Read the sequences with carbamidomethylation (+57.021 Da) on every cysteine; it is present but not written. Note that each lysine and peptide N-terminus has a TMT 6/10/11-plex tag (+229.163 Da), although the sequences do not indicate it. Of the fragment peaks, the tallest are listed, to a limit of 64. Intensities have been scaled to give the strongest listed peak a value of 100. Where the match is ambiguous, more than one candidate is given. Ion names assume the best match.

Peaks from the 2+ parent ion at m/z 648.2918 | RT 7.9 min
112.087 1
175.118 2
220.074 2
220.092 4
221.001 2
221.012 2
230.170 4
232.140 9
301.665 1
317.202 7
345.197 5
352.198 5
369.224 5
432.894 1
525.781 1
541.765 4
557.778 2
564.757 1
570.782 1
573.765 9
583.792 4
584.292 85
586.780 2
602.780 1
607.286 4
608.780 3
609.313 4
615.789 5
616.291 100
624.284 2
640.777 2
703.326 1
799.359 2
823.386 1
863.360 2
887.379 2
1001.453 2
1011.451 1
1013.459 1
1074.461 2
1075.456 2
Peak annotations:
- prec-CH4SO++, 616.291
- a1, 317.202
- y3-NH3, 352.198
- y3, 369.224
- b1, 345.197
- tag ion, 230.170
- b6-CH4SO, 863.360
- y1, 175.118
- b5-CH4SO, 703.326
- R-NH3 immonium, 112.087
Candidate peptides: {"DM[Oxidation]AGM[Oxidation]CPPR": 0.90}
Formula: C48[13C]4H87N14[15N]O17S3; Matched intensity: 45%; Bonds covered: 3 of 8; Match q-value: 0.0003; Measured neutral mass: 1294.569 Da

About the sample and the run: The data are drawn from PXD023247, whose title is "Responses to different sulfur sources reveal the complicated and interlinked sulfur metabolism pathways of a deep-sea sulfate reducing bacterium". Source species: Oceanidesulfovibrio marinus. Recorded for this sample: run type: fraction series; strain: CS1; material: cells. The protease used was trypsin. Run on Q Exactive Plus, fragmented with HCD.